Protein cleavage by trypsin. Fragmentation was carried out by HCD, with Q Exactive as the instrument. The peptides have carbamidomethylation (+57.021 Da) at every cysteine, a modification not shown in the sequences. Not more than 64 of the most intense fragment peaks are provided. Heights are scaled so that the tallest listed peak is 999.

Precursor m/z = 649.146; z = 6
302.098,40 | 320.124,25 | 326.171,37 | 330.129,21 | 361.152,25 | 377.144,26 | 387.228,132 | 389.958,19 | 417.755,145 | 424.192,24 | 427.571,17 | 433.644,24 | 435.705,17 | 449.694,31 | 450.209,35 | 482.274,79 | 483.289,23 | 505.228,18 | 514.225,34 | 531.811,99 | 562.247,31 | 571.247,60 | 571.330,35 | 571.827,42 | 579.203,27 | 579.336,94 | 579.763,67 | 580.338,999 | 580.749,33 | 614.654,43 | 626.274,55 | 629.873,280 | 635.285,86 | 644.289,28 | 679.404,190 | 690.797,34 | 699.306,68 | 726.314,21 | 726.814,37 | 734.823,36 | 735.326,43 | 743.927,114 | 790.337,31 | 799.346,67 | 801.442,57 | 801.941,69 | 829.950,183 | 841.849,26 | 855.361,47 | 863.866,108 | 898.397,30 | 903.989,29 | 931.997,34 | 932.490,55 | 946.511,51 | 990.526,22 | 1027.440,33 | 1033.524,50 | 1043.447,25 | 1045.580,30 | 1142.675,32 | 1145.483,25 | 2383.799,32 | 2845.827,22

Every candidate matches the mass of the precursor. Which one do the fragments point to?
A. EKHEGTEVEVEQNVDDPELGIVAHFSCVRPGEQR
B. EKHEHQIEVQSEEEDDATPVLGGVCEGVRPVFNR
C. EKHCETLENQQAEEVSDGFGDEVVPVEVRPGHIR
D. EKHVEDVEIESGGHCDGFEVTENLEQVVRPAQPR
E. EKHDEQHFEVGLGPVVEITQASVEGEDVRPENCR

C.

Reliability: 99%
Assigned peaks: 302.098 (internal GDE) | 320.124 (internal DGF) | 326.171 (internal PVE) | 330.129 (internal AEE) | 377.144 (internal DGFG) | 387.228 (y10+++) | 417.755 (y7++) | 482.274 (y4+) | 505.228 (b8-H2O++) | 514.225 (b8++) | 531.811 (y9++) | 562.247 (b9-H2O++) | 571.247 (b9++) | 571.330 (y10-H2O++) | 571.827 (y10-NH3++) | 579.336 (y5+) | 580.338 (y10++) | 626.274 (b10-H2O++) | 629.873 (y11++) | 635.285 (b10++) | 679.404 (y12++) | 690.797 (b11-NH3++) | 699.306 (b11++) | 726.314 (b12-NH3++) | 726.814 (b12-NH3++ isotope) | 734.823 (b12++) | 735.326 (b12++ isotope) | 743.927 (y13++) | 790.337 (b13-H2O++) | 799.346 (b13++) | 801.442 (y14++) | 801.941 (y14++ isotope) | 829.950 (y15++) | 855.361 (b14-NH3++) | 863.866 (b14++) | 898.397 (b7+) | 931.997 (y17++) | 946.511 (y8-NH3+) | 1027.440 (b8+) | 1045.580 (y9-NH3+)